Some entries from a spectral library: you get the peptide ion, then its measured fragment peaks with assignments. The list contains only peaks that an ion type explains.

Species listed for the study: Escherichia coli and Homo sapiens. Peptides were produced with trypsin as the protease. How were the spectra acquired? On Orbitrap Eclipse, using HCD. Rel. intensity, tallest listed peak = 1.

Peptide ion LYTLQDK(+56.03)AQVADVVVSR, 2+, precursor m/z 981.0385
```text
136.075/0.193 = imm Y;
175.119/0.411 = y(1);
187.144/0.158 = int. TL-CO;
215.139/0.219 = int. TL;
228.134/0.086 = int. QV;
242.150/0.188 = int. LQ;
244.092/0.121 = int. QD;
249.160/0.366 = a(2);
262.151/0.483 = y(2);
277.154/0.411 = b(2);
298.213/0.085 = int. VVV;
300.155/0.092 = int. DK(+56.03);
343.198/0.104 = int. TLQ;
357.177/0.114 = int. LQD;
360.191/0.393 = b(3)-H2O;
361.219/0.351 = y(3);
371.192/0.112 = int. DK(+56.03)A;
378.202/0.467 = b(3);
428.214/0.097 = int. QDK(+56.03);
460.287/0.349 = y(4);
473.276/0.149 = b(4)-H2O;
499.251/0.079 = int. QDK(+56.03)A;
559.356/0.504 = y(5);
614.351/0.548 = y(11)++;
674.383/0.268 = y(6);
734.372/0.107 = b(6);
745.420/0.639 = y(7);
844.488/0.447 = y(8);
954.538/0.081 = y(9)-H2O;
955.522/0.160 = y(9)-NH3;
972.543/0.719 = y(9);
1043.584/1.000 = y(10);
1227.705/0.465 = y(11);
1342.731/0.807 = y(12);
1453.767/0.199 = y(13)-NH3;
1470.787/0.509 = y(13);
1501.792/0.098 = b(13);
1502.792/0.144 = b(13) isotope;
1583.868/0.112 = y(14);
1584.868/0.165 = y(14) isotope
```
Match confidence: 90%